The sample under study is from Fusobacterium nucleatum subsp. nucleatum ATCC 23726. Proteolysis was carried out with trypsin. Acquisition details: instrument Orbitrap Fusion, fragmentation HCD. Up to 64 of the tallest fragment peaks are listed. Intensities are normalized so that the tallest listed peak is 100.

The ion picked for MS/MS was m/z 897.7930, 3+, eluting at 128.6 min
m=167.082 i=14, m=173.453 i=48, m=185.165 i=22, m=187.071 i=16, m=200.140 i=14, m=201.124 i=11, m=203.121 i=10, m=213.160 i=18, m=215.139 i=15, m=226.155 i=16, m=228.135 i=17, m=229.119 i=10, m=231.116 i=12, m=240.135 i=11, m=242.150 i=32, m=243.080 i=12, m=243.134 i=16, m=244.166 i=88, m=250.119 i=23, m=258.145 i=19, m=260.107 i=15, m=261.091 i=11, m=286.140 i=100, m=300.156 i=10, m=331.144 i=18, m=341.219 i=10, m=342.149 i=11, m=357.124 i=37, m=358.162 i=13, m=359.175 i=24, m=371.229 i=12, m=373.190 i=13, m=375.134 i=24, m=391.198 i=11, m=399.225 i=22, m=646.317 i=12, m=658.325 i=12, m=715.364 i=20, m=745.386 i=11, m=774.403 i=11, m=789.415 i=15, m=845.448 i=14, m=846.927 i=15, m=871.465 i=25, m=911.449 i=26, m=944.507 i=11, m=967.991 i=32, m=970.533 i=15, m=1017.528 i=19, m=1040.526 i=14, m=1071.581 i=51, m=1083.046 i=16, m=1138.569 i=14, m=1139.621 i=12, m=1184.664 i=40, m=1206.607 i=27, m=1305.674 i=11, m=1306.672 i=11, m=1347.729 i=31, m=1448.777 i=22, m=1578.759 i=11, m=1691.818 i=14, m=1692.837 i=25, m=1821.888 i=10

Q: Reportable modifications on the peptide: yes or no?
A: The answer is no.

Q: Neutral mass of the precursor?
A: Result 2690.357 Da; calc: (m/z − 1.00728) × 3.

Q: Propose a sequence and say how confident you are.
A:
1. ADVIQMVLEDETYLTVRPSGTEPK, 0.99

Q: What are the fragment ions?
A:
| m/z | ion |
|---|---|
| 244.166 | y2 |
| 715.364 | y7 |
| 871.465 | y8 |
| 970.533 | y9 |
| 1071.581 | y10 |
| 1184.664 | y11 |
| 1347.729 | y12 |
| 1448.777 | y13 |
| 789.415 | y14++ |
| 1692.837 | y15 |
| 846.927 | y15++ |
| 1821.888 | y16 |
| 911.449 | y16++ |
| 967.991 | y17++ |
| 1017.528 | y18++ |
| 1083.046 | y19++ |
| 187.071 | b2 |
| 286.140 | b3 |
| 399.225 | b4 |
| 658.325 | b6 |
| 226.155 | y2-H2O |
| 229.119 | y4-NH3++ |
| 1138.569 | y20-NH3++ |
| 258.145 | a3 |
| 371.229 | a4 |
| 185.165 | internal-VI-CO |
| 201.124 | internal-TV |
| 203.121 | internal-MV-CO |
| 213.160 | internal-VI |
| 215.139 | internal-LT |
| 231.116 | internal-MV |
| 242.150 | internal-IQ |
| 243.134 | internal-LE |
| 260.107 | internal-QM |
| 341.219 | internal-VIQ |
| 358.162 | internal-LED |
| 359.175 | internal-QMV |
| 373.190 | internal-IQM |

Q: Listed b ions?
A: b2, b3, b4 and b6.

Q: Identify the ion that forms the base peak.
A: m/z 286.140 = b3; the first 3 residues (ADV), charge 1+.